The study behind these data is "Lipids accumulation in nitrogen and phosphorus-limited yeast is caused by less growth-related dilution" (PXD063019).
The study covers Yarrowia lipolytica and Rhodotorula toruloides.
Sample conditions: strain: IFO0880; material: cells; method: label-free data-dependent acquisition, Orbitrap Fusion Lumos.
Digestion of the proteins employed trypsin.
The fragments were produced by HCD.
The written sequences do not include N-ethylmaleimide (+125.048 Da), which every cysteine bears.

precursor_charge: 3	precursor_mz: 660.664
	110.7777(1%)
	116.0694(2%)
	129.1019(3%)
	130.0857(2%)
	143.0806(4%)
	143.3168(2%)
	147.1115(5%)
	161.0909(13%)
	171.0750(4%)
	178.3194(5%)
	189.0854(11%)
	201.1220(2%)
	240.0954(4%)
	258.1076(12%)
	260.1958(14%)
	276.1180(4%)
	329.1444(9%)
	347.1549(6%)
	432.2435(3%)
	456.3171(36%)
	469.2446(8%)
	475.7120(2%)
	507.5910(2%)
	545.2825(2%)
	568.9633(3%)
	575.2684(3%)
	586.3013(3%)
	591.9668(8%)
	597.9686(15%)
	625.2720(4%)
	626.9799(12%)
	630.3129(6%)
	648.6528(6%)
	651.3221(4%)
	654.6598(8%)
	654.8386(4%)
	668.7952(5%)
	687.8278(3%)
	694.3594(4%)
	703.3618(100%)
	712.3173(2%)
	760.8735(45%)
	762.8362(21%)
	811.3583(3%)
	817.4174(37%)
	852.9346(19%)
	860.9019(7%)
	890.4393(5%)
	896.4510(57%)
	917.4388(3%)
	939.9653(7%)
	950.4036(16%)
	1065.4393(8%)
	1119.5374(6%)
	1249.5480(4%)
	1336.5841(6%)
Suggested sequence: TSSALDPHRGSGGGEDPVLK, probability 0.99
Modifications: none | Share of listed intensity explained: 79% | Bonds covered: 12 of 19 | Order taken from the database: R9-D16
Peak identities:
ion	m/z
y14(2+)	703.3618
y18(2+)	896.4510
y15(2+)	760.8735
y16(2+)	817.4174
y4	456.3171
b16(2+)	762.8362
y17(2+)	852.9346
y18(3+)	597.9686
y2	260.1958
a2	161.0909
b3-18	258.1076
y19(3+)	626.9799
b2	189.0854
b4-18	329.1444
parent-18(3+)	654.6598
y19(2+)	939.9653
b18(2+)	860.9019
b4	347.1549
y1	147.1115
b2-18	171.0750
y13(2+)	654.8386
b3	276.1180
y14-18(2+)	694.3594
b19(2+)	917.4388
b6	575.2684
y12(2+)	586.3013
y1-18	129.1019
b17(2+)	811.3583
y17(3+)	568.9633
y1-17	130.0857